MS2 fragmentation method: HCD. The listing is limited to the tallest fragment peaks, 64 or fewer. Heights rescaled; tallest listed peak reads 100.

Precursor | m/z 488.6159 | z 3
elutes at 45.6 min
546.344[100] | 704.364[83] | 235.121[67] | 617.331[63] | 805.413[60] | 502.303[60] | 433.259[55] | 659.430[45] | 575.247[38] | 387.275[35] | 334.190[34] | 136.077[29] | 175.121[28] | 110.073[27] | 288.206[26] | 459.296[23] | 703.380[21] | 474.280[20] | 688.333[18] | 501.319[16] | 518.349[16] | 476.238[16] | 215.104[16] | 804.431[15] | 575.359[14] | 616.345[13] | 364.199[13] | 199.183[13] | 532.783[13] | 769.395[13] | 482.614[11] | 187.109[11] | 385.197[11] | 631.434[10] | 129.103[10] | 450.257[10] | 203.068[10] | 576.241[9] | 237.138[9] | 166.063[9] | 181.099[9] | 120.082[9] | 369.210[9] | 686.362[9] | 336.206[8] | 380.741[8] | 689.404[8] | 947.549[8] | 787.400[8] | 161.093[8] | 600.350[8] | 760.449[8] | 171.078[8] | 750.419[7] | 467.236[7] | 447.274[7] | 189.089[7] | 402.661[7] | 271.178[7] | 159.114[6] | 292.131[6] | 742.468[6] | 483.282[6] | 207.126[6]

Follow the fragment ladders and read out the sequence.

With a charge of 3+, the precursor at m/z 488.6159 amounts to 1462.826 Da as a neutral molecule.

The y series goes from the C-terminus, and its starting value is water plus a proton (19.018):
y1 175.121: +156.103 = R
y2 288.206: +113.085 = L/I
y3 387.275: +99.069 = V
y4 502.303: +115.028 = perhaps D
y5 617.331: +115.028 = D
y6 704.364: +87.033 = S
y7 805.413: +101.049 = T
End of the y ladder to MH+: 658.42 = an open gap

Reading the b ions from the N-terminus, with a proton (1.007) as the start:
b2 235.121: +234.114 = a gap (could be A + Y, or F + S, or H + P, in either order)
b3 334.190: +99.069 = V
b4 433.259: +99.069 = V
b5 546.344: +113.085 = L/I
b6 659.430: +113.086 = L/I

What the steps support is [234.114]VVLLTSD[115.028]VLR; they leave the rest open. I and L are not distinguished.

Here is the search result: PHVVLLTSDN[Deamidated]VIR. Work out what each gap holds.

- PH: calculated 234.112, observed 234.114
- N[Deamidated]: calculated 115.027, observed 115.028
Total: 1462.814 Da calculated, 1462.826 Da from the precursor.

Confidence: high
Ion assignments: 110.073 [H immonium] | 161.093 [internal TS-28] | 171.078 [internal TS-18] | 175.121 [y1] | 187.109 [internal N[Deamidated]V-28] | 189.089 [internal TS] | 203.068 [internal SD] | 207.126 [a2] | 215.104 [internal N[Deamidated]V] | 235.121 [b2] | 237.138 [internal HV] | 271.178 [y2-17] | 288.206 [y2] | 334.190 [b3] | 336.206 [internal HVV] | 380.741 [b7(2+)] | 387.275 [y3] | 433.259 [b4] | 482.614 [prec-18(3+)] | 502.303 [y4] | 518.349 [a5] | 546.344 [b5] | 617.331 [y5] | 631.434 [a6] | 659.430 [b6] | 704.364 [y6] | 742.468 [b7-18] | 787.400 [y7-18] | 805.413 [y7]